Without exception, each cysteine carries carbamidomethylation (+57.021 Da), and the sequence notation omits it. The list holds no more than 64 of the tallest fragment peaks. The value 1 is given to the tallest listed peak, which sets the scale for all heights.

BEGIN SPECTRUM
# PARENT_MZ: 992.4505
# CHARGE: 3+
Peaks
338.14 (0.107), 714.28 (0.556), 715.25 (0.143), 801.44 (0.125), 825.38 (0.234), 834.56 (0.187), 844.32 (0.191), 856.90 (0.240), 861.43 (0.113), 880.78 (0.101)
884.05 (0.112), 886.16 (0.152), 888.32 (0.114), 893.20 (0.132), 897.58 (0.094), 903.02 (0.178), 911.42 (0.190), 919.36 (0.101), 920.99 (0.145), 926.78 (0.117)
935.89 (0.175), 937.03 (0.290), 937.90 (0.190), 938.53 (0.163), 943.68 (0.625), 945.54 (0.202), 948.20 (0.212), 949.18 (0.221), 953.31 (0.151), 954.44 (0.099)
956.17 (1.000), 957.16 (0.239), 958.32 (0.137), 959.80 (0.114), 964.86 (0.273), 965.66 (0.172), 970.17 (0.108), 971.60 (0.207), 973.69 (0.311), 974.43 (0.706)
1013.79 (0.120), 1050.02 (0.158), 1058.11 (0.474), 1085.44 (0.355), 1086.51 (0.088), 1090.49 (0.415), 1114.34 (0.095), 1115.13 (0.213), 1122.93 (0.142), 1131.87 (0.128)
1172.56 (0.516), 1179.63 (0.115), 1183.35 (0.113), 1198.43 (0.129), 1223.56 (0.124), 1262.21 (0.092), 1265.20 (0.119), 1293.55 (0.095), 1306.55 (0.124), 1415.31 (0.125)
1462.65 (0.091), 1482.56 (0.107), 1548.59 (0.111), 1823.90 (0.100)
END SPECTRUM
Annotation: b7 or y7 714.28, y8-NH3 825.38, b8-NH3 844.32, b8 861.43, y17(2+) 886.16, b17-H2O(2+) 937.03, y18(2+) 943.68, y9 971.60, b18(2+) 974.43, y20(2+) 1058.11, y11 1085.44, y11 isotope 1086.51, b10 1090.49, y21(2+) or b21(2+) 1131.87, y12 1172.56, y23(2+) 1223.56, b27(2+) or y27-H2O(2+) 1415.31
ID: QASENALM[Oxidation]TQDQQNDISGGEQPGGEVQK
Reliability: strong
Not ruled out: nothing close
Theoretical neutral mass: 2974.3210 Da
Mass error: +2.9 ppm
Intensity explained: 41%
Protein: Uncharacterized protein (KP509_34G055000, A0A8T2QK62)
Precursor neutral mass: 2974.330 Da

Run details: In terms of species, the sample is from Ceratopteris richardii. Recorded for this sample: run type: fraction series; material: frond extract; extract: native extract, size exclusion chromatography. Digested with trypsin. The instrument was Orbitrap Fusion. Fragment m/z values are accurate only to about 0.5.